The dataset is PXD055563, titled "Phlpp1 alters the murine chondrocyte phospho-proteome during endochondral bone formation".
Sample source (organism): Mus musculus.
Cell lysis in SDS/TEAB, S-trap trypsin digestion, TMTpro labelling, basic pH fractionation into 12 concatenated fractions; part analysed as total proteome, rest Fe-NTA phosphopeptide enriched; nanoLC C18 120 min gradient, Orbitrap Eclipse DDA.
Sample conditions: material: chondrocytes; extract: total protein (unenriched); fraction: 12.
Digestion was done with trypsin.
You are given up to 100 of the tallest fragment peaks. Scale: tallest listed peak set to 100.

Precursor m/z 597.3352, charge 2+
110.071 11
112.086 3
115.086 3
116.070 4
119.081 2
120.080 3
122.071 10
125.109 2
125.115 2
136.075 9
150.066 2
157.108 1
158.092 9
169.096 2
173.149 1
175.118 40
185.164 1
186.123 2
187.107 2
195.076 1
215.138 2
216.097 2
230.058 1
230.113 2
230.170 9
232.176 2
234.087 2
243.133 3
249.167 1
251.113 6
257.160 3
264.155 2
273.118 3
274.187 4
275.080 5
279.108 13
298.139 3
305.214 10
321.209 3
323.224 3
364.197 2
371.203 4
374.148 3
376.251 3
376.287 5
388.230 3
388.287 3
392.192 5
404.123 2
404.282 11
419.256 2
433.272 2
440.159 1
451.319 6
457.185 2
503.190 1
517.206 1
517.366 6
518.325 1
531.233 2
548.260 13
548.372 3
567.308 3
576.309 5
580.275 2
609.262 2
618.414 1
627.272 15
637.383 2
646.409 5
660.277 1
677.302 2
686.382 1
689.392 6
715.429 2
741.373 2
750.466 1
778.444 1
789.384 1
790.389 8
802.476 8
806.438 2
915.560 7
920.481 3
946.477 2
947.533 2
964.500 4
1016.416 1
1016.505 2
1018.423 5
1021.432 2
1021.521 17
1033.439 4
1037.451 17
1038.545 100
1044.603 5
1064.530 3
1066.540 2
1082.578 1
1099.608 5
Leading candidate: [TMTpro]-VIEC[Carbamidomethyl]NVR, probability 0.99
PTMs: a TMTpro tag on the N-terminus and carbamidomethylation on C4
Elemental formula: C44[13C]7H89N13[15N]2O15S
Precursor error: -0.0 ppm
Bonds covered: 6 of 6
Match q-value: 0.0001
Protein match: Multifunctional protein CAD (Cad, B2RQC6)
Residues: 1212-1218
Taxon: Mus musculus
Precursor neutral mass: 1192.656 Da
Marked peaks: 112.086 imm. R-NH3, 157.108 y1-H2O, 158.092 y1-NH3, 175.118 y1, 257.160 y2-NH3, 274.187 y2, 305.214 whole tag, 371.203 y3-NH3, 374.148 int(C[Carbamidomethyl]NV), 376.287 a1, 388.230 y3, 404.123 int(EC[Carbamidomethyl]N), 404.282 b1, 503.190 int(EC[Carbamidomethyl]NV), 517.206 int(IEC[Carbamidomethyl]N), 517.366 b2, 531.233 y4-NH3, 548.260 y4, 618.414 a3, 646.409 b3, 660.277 y5-NH3, 677.302 y5, 778.444 a4, 790.389 y6, 806.438 b4, 920.481 b5